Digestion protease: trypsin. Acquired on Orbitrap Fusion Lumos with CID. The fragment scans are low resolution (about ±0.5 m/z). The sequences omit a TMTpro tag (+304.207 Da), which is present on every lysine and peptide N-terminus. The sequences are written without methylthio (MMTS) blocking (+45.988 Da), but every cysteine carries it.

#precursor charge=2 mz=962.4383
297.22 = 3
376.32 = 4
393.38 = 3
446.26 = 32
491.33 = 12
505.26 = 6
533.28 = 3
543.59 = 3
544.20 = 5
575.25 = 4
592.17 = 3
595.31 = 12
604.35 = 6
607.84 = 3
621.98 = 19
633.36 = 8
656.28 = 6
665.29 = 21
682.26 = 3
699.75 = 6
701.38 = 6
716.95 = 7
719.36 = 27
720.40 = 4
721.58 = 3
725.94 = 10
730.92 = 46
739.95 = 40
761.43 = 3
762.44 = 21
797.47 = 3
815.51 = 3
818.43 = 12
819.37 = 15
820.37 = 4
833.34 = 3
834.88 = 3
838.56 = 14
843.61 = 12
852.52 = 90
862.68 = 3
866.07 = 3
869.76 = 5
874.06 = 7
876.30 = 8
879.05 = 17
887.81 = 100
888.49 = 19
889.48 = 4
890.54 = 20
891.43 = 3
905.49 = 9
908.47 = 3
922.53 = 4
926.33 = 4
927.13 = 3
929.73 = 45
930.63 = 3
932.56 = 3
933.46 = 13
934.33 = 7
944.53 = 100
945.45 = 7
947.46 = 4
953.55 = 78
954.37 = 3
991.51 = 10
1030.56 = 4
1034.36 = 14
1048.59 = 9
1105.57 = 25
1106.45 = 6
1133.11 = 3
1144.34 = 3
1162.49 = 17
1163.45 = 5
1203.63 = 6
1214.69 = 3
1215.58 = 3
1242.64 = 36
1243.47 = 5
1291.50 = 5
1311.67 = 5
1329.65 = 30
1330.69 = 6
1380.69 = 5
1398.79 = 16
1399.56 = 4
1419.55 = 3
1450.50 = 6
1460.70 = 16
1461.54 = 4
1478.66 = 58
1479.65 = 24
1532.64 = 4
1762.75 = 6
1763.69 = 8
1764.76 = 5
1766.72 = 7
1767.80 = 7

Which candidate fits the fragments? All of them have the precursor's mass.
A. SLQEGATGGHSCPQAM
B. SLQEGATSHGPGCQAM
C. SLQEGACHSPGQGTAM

A
Tally of matched b and y ions: 26 for A, 17 for B and 13 for C.

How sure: near certain
Fragment ions: {"y4": 446.26, "b2": 505.26, "y5": 595.31, "b10++": 621.98, "b3": 633.36, "y6-NH3 or b11++": 665.29, "y6": 682.26, "b12++": 739.95, "b4": 762.44, "y7 or b5": 819.37, "b14++": 852.52, "y8": 876.30, "b15-H2O++": 879.05, "b15++": 887.81, "b6": 890.54, "b6 iso1": 891.43, "y9": 933.46, "y9 iso1": 934.33, "precursor-H2O++": 953.55, "b7": 991.51, "b8-H2O": 1030.56, "y10": 1034.36, "b8": 1048.59, "b9": 1105.57, "b9 iso1": 1106.45, "y12-H2O": 1144.34, "y12": 1162.49, "y12 iso1": 1163.45, "a10": 1214.69, "b10": 1242.64, "b10 iso1": 1243.47, "y13": 1291.50, "b11-H2O": 1311.67, "b11": 1329.65, "b11 iso1": 1330.69, "y14": 1419.55, "b12-H2O": 1460.70, "b12-H2O iso1": 1461.54, "b12": 1478.66, "b12 iso1": 1479.65, "y15": 1532.64}